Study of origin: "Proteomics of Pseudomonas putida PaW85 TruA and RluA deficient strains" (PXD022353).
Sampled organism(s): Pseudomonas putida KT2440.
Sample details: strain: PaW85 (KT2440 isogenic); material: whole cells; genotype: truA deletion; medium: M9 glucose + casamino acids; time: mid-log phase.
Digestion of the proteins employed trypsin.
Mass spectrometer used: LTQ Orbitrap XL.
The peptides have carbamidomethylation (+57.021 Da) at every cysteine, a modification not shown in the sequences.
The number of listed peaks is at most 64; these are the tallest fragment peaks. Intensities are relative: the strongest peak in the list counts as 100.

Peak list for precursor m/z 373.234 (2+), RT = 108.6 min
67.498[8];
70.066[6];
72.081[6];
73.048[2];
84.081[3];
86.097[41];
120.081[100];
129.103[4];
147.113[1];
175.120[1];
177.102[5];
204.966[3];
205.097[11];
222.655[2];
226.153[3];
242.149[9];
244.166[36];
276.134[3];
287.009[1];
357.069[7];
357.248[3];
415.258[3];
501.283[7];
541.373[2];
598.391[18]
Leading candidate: FGALLPK (firm)
Mods: none
Chemical formula: C37H60N8O8
Calculated mass: 744.4534 Da
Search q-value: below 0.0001
Organism: Pseudomonas putida
Precursor neutral mass: 744.453 Da
Ion assignments:
* 70.07 = imm. P
* 84.08 = imm. K-NH3
* 86.10 = imm. L/I
* 120.08 = imm. F
* 129.10 = y1-H2O
* 147.11 = y1
* 177.10 = a2
* 205.10 = b2
* 226.15 = y2-H2O
* 242.15 = internal GAL
* 244.17 = y2
* 276.13 = b3
* 357.25 = y3
* 541.37 = y5
* 598.39 = y6